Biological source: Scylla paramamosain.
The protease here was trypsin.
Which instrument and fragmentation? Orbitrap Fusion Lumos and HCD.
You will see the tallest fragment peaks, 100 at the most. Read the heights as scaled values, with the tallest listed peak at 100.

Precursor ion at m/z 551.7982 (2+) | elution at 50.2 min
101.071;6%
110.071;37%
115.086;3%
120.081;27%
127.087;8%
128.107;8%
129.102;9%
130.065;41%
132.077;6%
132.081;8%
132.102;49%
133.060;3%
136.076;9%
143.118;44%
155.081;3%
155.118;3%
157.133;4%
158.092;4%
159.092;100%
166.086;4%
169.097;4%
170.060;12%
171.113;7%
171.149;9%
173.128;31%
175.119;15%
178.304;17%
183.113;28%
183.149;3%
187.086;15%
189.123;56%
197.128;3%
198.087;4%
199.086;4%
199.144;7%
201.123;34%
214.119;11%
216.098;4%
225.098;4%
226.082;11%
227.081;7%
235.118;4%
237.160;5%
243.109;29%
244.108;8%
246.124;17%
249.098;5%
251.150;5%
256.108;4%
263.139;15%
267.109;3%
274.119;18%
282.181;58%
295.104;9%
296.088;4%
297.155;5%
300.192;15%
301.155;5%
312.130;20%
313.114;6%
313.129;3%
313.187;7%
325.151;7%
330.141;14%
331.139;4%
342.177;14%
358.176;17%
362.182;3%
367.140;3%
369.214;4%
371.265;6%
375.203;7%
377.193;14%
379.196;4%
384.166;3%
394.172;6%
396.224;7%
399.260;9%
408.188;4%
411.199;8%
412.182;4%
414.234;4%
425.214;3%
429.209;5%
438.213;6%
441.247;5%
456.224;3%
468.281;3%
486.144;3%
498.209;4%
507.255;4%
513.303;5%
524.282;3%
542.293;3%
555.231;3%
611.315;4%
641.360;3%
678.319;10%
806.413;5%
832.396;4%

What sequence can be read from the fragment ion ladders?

A neutral mass of 1101.582 Da follows from the precursor at m/z 551.7982 with charge 2+.

y ladder (C-terminus first), start = water + proton (19.018):
y1 132.102: +113.084 = L/I
y2 189.123: +57.021 = G
y3 375.203: +186.080 = W
Last y -> MH+ (whole peptide): 727.39 = a gap of unknown composition

b ladder as read from the N-terminus, with a proton (1.007) as the base:
b2 201.123: +200.116 = a gap consistent with L/I + S, or T + V
b3 300.192: +99.069 = V
b4 399.260: +99.068 = V
b5 513.303: +114.043 = N
b6 641.360: +128.057 = Q

Given the precursor mass, the b ion at 641.360 and the y ion at 375.203 break bonds that are 87.03 apart: S

Combined: <200.116>VVNQSWGL. These steps give only the mass of each gap. Any L could be I.

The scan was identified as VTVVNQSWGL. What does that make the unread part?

200.116 = VT (calculated 200.116)
Whole peptide: calculated 1101.582 Da, measured 1101.582.

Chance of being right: 0.99
Fragment ions: 101.071 = imm Q | 132.102 = y1 | 159.092 = imm W | 171.113 = y2-H2O | 173.128 = a2 | 183.113 = b2-H2O | 189.123 = y2 | 201.123 = b2 | 282.181 = b3-H2O | 300.192 = b3 | 312.130 = NQS-H2O internal | 313.129 = SWG-H2O internal | 313.187 = VVN internal | 330.141 = NQS internal | 331.139 = SWG internal | 342.177 = VNQ internal | 371.265 = a4 | 375.203 = y3 | 399.260 = b4 | 414.234 = TVVN internal | 429.209 = VNQS internal | 441.247 = VVNQ internal | 513.303 = b5 | 641.360 = b6